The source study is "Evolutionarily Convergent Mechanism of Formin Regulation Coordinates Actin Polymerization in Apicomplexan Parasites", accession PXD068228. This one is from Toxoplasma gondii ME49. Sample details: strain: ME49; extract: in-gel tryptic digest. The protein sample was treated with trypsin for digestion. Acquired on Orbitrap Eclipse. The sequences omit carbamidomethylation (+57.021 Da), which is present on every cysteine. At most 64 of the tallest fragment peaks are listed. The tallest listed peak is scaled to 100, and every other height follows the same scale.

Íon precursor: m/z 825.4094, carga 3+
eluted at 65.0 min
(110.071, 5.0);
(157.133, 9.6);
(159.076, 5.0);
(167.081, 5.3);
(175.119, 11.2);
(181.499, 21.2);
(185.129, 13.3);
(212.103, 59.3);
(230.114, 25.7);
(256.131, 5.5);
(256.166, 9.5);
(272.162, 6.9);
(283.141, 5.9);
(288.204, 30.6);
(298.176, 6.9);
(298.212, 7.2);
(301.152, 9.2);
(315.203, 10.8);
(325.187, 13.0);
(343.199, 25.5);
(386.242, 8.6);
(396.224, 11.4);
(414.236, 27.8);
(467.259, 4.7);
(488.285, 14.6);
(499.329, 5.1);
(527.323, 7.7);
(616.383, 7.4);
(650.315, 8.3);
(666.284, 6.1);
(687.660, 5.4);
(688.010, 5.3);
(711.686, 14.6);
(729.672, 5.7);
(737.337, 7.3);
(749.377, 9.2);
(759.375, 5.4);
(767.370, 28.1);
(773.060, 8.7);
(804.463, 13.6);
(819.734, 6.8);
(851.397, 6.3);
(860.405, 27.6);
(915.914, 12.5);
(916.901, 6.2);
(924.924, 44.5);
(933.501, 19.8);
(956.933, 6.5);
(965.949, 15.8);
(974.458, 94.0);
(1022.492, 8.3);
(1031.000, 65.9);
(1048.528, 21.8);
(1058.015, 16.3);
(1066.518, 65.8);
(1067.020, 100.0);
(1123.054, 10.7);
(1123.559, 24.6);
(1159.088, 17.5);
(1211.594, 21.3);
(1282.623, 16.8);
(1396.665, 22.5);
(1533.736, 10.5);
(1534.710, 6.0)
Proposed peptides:
1. ASALAIVEADHNAYDESTKAEIR (99%)
PTMs: none
Formula: C105H168N30O39
Monoisotopic mass: 2473.2085 Da
Precursor mass error: -0.9 ppm
Matched intensity: 85%
Source protein: Splicing factor 3b, subunit 3, putative (TGME49_230960, A0A125YIG4)
Organism: Toxoplasma gondii
Order not fixed by the main ion series: A1-S2, A9-D10, S17-T18, A20-E21
Ion assignments: 175.12 [y1+]; 288.20 [y2+]; 488.29 [y4+]; 616.38 [y5+]; 804.46 [y7+]; 933.50 [y8+]; 467.26 [y8++]; 1048.53 [y9+]; 1211.59 [y10+]; 1282.62 [y11+]; 1396.67 [y12+]; 1533.74 [y13+]; 767.37 [y13++]; 860.41 [y15++]; 924.92 [y16++]; 974.46 [y17++]; 1031.00 [y18++]; 1066.52 [y19++]; 1123.05 [y20++]; 159.08 [b2+]; 230.11 [b3+]; 343.20 [b4+]; 414.24 [b5+]; 527.32 [b6+]; 851.40 [y15-H2O++]; 915.91 [y16-H2O++]; 965.95 [y17-NH3++]; 1022.49 [y18-NH3++]; 1058.02 [y19-NH3++]; 212.10 [b3-H2O+]; 325.19 [b4-H2O+]; 396.22 [b5-H2O+]; 315.20 [a4+]; 386.24 [a5+]; 499.33 [a6+]; 819.73 [precursor-NH3+++]; 157.13 [int AL-CO]; 185.13 [int AL]; 256.17 [int ALA]; 272.16 [int SAL]; 298.21 [int LAI]; 110.07 [Imm-H]; 1067.02 [y19++ M+1]; 1123.56 [y20++ M+1]